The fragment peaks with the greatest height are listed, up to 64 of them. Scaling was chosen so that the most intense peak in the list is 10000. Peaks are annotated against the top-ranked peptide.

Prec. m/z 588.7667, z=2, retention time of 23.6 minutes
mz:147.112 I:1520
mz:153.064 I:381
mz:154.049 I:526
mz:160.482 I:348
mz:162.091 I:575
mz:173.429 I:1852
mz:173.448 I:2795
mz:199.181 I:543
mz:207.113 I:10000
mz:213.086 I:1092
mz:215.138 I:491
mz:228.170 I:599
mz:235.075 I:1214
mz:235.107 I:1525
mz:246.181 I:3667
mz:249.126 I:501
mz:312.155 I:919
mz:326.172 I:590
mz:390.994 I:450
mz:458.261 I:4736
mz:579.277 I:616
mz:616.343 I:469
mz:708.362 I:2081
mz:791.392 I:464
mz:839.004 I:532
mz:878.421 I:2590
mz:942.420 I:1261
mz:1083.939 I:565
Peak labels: [(207.113, "a2"), (458.261, "y4"), (246.181, "y2"), (878.421, "y8-CH4SO"), (708.362, "y6"), (235.107, "b2"), (147.112, "y1"), (942.420, "y8"), (235.075, "internal-SM[Oxidation]"), (213.086, "internal-PD"), (312.155, "internal-PDV"), (228.170, "y2-H2O"), (791.392, "y7-CH4SO")]
ID: SFSM[Oxidation]SYPDVK (high, 99%)
Mods: oxidation on M4
Chemical formula: C52H77N11O18S
Calculated monoisotopic mass: 1175.5169 Da
Precursor error: +1.7 ppm
Share of listed intensity explained: 74%
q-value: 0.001
Species: Clostridioides difficile

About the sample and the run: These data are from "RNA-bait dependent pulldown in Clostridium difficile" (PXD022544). The sample derives from Clostridioides difficile 630. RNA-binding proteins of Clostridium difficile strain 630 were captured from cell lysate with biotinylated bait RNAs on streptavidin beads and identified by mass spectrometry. Sample conditions: strain: 630; material: cell lysate; extract: RNA-bait pull-down eluate (streptavidin beads). Proteolysis: trypsin. Fragmentation: HCD; instrument: Orbitrap Fusion.